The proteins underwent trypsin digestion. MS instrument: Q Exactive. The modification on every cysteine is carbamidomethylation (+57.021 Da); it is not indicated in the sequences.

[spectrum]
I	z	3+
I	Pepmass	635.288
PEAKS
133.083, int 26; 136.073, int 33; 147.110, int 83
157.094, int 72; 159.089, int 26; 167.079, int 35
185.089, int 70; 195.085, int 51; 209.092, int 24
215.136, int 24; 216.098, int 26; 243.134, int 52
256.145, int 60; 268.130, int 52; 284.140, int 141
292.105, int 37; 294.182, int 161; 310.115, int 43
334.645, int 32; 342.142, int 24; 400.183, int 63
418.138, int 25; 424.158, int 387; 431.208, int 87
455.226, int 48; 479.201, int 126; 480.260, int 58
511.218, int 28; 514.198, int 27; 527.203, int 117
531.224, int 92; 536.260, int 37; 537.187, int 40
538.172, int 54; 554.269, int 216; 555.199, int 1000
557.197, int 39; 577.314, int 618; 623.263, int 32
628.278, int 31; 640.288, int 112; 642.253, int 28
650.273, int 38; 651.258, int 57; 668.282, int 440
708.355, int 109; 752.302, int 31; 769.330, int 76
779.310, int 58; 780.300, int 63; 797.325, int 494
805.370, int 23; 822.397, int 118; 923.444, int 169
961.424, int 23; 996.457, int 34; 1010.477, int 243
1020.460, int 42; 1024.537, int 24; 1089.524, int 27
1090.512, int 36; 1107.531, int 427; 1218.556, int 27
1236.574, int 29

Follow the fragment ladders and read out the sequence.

The precursor has m/z 635.288 and charge 3+, which gives a neutral mass of 1902.842 Da.

y ladder from the C-terminus, baseline water + proton = 19.018:
y2 294.182: +275.164 = a gap that may be F + K (this step gives no order)
y3 480.260: +186.078 = W
y4 577.314: +97.054 = P
y5 708.355: +131.041 = M
y6 822.397: +114.042 = N
y7 923.444: +101.047 = T
y8 1010.477: +87.033 = S
y9 1107.531: +97.054 = P
y10 1236.574: +129.043 = E
Gap between the last y ion and the whole peptide (MH+): 667.28 = a gap (residues unknown)

b series, N-terminal residue first, counted from a proton (1.007):
b(n) 310.115: +309.108 = a gap (residues unknown)
b(n) 424.158: +114.043 = N
b(n) 555.199: +131.041 = M
b(n) 668.282: +113.083 = L/I
b(n) 797.325: +129.043 = E

These steps get as far as [gap 309.108]NMLEPSTNMPW[gap 275.164], leaving the gaps open. L = Leu or Ile.

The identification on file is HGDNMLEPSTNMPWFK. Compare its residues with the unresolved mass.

HGD weighs 309.107, for the gap of 309.108.
FK weighs 275.163, for the gap of 275.164.
The peptide's calculated mass is 1902.839 Da.

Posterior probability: 0.99
Annotation: {"294.182": "y2", "480.260": "y3", "577.314": "y4", "708.355": "y5", "822.397": "y6", "923.444": "y7", "1010.477": "y8", "1107.531": "y9", "554.269": "y9²⁺", "1236.574": "y10", "310.115": "b3", "424.158": "b4", "555.199": "b5", "668.282": "b6", "334.645": "b6²⁺", "797.325": "b7", "805.370": "y6-NH3", "1089.524": "y9-H2O", "1090.512": "y9-NH3", "1218.556": "y10-H2O", "292.105": "b3-H2O", "537.187": "b5-H2O", "538.172": "b5-NH3", "650.273": "b6-H2O", "651.258": "b6-NH3", "779.310": "b7-H2O", "780.300": "b7-NH3", "527.203": "a5", "640.288": "a6", "769.330": "a7", "216.098": "TN internal", "243.134": "LE internal", "256.145": "PW-CO internal", "284.140": "PW internal", "400.183": "PSTN internal", "418.138": "GDNM internal", "431.208": "PWF internal", "531.224": "PSTNM internal", "628.278": "PSTNMP internal"}